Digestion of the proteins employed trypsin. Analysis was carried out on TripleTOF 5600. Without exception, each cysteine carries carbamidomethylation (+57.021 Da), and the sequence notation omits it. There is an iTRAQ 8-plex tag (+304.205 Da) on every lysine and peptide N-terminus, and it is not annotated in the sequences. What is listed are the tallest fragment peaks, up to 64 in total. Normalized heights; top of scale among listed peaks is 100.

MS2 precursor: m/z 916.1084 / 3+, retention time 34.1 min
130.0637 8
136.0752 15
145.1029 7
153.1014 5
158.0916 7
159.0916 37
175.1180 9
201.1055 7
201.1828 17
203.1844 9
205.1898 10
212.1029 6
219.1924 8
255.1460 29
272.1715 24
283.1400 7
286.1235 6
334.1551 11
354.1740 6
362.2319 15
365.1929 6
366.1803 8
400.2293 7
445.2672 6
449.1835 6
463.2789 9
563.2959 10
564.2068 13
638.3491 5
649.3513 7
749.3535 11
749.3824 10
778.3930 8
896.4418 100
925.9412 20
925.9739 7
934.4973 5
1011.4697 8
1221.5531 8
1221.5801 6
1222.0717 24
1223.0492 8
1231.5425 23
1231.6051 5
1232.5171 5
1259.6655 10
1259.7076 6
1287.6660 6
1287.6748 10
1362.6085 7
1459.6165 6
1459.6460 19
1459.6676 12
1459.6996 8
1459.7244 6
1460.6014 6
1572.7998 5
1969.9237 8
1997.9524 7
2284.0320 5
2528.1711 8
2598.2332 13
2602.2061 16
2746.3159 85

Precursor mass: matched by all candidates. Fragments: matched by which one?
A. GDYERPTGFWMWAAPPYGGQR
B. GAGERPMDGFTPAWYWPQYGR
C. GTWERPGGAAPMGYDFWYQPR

GTWERPGGAAPMGYDFWYQPR, listed as C. Tally of matched b and y ions: 2 for A, 2 for B and 20 for C.

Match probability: 0.99
Interpreted peaks: 896.4418 [y6], 2746.3159 [p], 159.0916 [imm W], 255.1460 [y2-NH3], 272.1715 [y2], 1231.5425 [y9], 925.9412 [b15(2+)], 1459.6460 [y11], 362.2319 [b1], 136.0752 [imm Y], 334.1551 [int(FW)], 1287.6748 [b10], 749.3824 [y5], 563.2959 [y4], 175.1180 [y1], 463.2789 [b2], 778.3930 [b4], 1011.4697 [y7], 1362.6085 [y10], 400.2293 [y3], 649.3513 [b3], 158.0916 [y1-NH3], 1997.9524 [b16], 283.1400 [int(PGGA)], 449.1835 [int(DFW)], 212.1029 [int(PGG)], 445.2672 [b2-H2O], 286.1235 [int(PMG)], 354.1740 [int(PGGAA)], 1572.7998 [b13], 934.4973 [b5], 2284.0320 [y19]